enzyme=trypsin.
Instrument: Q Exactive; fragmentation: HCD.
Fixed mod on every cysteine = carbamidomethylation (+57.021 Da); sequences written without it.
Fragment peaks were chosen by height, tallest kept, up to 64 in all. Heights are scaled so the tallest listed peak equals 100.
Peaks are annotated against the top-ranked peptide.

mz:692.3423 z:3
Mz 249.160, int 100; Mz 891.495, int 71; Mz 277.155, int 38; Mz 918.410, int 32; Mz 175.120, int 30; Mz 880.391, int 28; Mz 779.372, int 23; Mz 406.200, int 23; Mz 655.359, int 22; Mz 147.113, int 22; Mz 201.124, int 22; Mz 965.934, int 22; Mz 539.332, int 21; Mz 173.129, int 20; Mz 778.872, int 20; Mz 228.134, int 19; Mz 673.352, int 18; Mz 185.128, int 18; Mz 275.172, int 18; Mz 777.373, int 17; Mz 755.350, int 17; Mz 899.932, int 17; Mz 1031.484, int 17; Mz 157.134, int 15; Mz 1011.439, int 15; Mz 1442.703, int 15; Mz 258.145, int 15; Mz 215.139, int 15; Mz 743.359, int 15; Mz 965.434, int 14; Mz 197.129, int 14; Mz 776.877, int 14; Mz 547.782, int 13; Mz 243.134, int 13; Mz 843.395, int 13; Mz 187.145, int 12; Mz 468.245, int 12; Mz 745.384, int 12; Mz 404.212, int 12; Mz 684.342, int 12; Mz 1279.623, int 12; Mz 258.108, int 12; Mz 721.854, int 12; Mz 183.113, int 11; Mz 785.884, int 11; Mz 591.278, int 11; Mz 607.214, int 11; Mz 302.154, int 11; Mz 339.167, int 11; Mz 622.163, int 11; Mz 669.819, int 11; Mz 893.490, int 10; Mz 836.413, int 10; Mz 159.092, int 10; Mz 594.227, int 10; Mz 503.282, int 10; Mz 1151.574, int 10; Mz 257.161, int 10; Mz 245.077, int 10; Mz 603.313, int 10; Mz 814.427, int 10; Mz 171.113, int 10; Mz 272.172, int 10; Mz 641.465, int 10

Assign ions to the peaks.
y1 (147.11), y2 (275.17), y3 (404.21), y4 (503.28), y7 (891.50), y11 (1442.70), y11^2 (721.85), y12^2 (785.88), y14^2 (899.93), b2 (277.16), b3 (406.20), b13^2 (836.41), y2-H2O (257.16), y2-NH3 (258.15), y12-H2O^2 (776.88), y12-NH3^2 (777.37), a2 (249.16), internal PYKVEQ (745.38)

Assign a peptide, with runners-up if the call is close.
YLEVQYECVPYKVEQK
How sure: 99%

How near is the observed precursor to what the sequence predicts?
Error -1.5 ppm vs. calculated m/z 692.3433.

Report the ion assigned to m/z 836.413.
At m/z 836.413 the ion is b13^2, which denotes the first 13 residues (YLEVQYECVPYKV), charge 2+.